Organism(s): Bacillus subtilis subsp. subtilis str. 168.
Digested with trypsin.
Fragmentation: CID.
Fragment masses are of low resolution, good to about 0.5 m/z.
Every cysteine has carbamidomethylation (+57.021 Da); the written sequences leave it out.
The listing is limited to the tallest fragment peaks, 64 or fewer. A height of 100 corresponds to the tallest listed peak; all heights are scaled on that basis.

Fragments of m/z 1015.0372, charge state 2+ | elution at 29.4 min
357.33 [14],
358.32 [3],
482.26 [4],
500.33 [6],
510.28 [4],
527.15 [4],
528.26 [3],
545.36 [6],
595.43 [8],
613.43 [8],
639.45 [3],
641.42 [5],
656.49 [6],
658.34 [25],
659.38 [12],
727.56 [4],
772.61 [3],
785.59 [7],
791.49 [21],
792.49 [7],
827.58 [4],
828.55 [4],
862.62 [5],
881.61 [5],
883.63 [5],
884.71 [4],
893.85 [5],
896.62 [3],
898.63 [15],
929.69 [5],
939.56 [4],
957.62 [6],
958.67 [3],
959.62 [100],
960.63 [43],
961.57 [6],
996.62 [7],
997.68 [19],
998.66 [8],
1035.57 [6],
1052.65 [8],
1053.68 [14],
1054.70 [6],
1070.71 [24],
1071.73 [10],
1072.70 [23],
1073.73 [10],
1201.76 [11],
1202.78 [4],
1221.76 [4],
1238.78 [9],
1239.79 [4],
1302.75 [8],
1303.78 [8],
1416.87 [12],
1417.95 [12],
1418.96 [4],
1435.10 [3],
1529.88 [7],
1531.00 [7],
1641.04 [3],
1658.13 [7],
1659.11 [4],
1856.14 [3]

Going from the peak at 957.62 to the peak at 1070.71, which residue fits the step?
The peaks are 113.09 apart, matching leucine or isoleucine (L/I) with residue mass 113.08.

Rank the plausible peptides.
TAAKQLNTEIPAPVQYER
Certainty: 0.99

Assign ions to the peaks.
482.26 b5-18, 500.33 b5, 613.43 b6, 727.56 b7, 791.49 y6, 792.49 y6 M+1, 828.55 b8, 862.62 y7, 939.56 b9-18, 957.62 b9, 958.67 b9 M+1, 959.62 y8, 960.63 y8 M+1, 1052.65 b10-18, 1053.68 b10-17, 1070.71 b10, 1071.73 b10 M+1, 1072.70 y9, 1073.73 y9 M+1, 1201.76 y10, 1202.78 y10 M+1, 1221.76 b12-17, 1238.78 b12, 1239.79 b12 M+1, 1302.75 y11, 1303.78 y11 M+1, 1416.87 y12, 1417.95 y12 M+1, 1529.88 y13, 1531.00 y13 M+1, 1641.04 y14-17

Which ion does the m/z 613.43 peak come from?
The m/z 613.43 peak is b6, meaning the first 6 residues (TAAKQL), charge 1+.

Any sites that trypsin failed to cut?
Cleavage did not occur after K4; the total is 1.

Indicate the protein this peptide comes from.
NADPH dehydrogenase (namA, P54550), residues 319 to 336.

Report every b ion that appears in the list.
b5, b6, b7, b8, b9, b10 and b12.